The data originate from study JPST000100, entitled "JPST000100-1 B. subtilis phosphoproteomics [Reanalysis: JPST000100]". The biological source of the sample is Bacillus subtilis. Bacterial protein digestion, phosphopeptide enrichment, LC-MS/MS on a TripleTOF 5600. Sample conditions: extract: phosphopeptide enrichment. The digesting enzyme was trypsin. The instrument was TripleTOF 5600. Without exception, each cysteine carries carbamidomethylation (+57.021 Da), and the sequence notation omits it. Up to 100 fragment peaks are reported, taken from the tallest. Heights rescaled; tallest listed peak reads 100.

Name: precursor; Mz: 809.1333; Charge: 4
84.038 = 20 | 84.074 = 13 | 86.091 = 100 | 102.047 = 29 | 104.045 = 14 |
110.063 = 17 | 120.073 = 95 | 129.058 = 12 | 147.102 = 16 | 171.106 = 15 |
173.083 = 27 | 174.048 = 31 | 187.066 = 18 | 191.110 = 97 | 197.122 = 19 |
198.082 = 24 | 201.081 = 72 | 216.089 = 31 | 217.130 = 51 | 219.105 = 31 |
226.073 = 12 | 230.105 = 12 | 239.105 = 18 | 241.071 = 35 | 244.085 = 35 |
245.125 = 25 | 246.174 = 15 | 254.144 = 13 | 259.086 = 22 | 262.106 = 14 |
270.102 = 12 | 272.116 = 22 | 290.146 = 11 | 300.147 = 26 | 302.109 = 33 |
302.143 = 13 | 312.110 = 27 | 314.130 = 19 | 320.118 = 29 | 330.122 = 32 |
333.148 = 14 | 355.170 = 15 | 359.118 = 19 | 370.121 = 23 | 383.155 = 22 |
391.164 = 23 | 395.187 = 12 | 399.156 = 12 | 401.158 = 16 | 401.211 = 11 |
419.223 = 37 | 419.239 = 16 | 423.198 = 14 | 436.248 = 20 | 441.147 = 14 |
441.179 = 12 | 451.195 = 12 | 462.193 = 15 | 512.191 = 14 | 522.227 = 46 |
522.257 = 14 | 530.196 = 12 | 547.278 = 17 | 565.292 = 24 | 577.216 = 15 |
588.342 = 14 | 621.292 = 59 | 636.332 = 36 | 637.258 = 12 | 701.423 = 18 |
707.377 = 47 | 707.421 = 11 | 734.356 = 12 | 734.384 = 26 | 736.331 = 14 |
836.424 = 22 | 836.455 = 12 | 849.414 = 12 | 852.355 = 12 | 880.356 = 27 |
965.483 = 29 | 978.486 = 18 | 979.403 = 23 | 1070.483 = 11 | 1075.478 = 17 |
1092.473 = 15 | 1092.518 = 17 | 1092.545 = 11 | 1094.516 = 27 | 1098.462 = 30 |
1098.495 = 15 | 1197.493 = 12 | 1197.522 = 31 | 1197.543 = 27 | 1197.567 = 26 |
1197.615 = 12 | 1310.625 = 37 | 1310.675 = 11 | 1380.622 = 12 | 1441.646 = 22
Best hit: AFNEDPDTHAVIMIGEIGGTAEEEAAEW(+3.99)VK - outside chance
Precursor neutral mass: 3232.504 Da
Ions assigned: 436.248 = y3; 565.292 = y4; 636.332 = y5; 707.377 = y6; 836.424 = y7; 1094.516 = y9; 1380.622 = y13; 462.193 = b4; 577.216 = b5; 1098.462 = b10; 1197.522 = b11; 1310.625 = b12; 1441.646 = b13; 1070.483 = b21 2+; 419.223 = y3-NH3; 547.278 = y4-H2O